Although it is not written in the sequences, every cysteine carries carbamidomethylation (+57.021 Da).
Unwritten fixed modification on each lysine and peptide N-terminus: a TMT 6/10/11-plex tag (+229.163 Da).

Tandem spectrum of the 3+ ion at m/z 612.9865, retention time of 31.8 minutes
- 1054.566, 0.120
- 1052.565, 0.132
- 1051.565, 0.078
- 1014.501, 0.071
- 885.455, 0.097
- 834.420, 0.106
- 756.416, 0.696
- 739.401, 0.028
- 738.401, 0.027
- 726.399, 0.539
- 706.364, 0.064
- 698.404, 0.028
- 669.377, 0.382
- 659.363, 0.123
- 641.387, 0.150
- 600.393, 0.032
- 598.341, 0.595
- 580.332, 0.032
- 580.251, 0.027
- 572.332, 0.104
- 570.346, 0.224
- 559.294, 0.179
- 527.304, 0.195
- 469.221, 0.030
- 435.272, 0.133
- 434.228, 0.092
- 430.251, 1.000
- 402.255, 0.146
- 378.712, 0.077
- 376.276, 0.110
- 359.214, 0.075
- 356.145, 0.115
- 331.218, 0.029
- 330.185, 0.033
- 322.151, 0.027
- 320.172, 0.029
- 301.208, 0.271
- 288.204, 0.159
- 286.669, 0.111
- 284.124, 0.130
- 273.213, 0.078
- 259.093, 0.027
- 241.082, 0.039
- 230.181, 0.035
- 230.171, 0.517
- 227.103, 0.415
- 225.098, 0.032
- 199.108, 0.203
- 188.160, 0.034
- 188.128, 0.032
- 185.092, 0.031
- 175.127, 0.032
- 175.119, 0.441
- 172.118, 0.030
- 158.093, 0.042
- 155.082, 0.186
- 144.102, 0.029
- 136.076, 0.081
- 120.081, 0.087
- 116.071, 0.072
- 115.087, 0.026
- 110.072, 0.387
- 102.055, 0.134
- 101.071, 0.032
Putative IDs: {"AEPAAGPEEPSHFLR": "99%"}
Molecular formula: C79[13C]4H126N21[15N]O25
Calculated mass: 1835.9369 Da
Error: +0.4 ppm
Matched intensity: 85%
Bond coverage: 14 of 14
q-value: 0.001
From protein: Prickle planar cell polarity protein 3 (Prickle3, Q80VL3)
Location: 416-430
Taxon: Mus musculus
Assignments: 102.055 = imm(E), 110.072 = imm(H), 120.081 = imm(F), 155.082 = internal GP, 158.093 = y1-17, 175.119 = y1, 185.092 = internal PS, 199.108 = internal EP-28, 225.098 = internal SH, 227.103 = internal EP, 230.171 = tag ion, 241.082 = internal EE-18, 259.093 = internal EE, 273.213 = a1, 284.124 = internal GPE, 286.669 = y4(2+), 288.204 = y2, 301.208 = b1, 322.151 = internal PSH, 330.185 = y5(2+), 356.145 = internal PEE, 378.712 = y6(2+), 402.255 = a2, 430.251 = b2, 434.228 = y7-18(2+), 435.272 = y3, 469.221 = internal PSHF, 527.304 = b3, 570.346 = a4, 572.332 = y4, 580.332 = b4-18, 598.341 = b4, 641.387 = a5, 659.363 = y5, 669.377 = b5, 698.404 = a6, 726.399 = b6, 738.401 = y6-18, 756.416 = y6, 885.455 = y7, 1014.501 = y8

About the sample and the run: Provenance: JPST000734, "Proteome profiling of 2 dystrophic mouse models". The sample was obtained from Mus musculus. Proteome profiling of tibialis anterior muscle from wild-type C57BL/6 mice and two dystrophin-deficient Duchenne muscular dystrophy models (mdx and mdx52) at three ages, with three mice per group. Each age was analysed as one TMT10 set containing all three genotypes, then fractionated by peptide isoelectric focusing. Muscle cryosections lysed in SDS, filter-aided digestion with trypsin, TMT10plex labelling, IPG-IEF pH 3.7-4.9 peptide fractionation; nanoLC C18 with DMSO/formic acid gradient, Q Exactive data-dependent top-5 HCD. The sample: strain: C57BL/6 background; material: tibialis anterior muscle; health: mixed: healthy and Duchenne muscular dystrophy models; time: 80 weeks of age; multiplexed genotypes: wild type, mdx, mdx52 (3 mice each); fraction: IEF fraction 64. Proteins were proteolysed with trypsin. Which instrument and fragmentation? Q Exactive and HCD.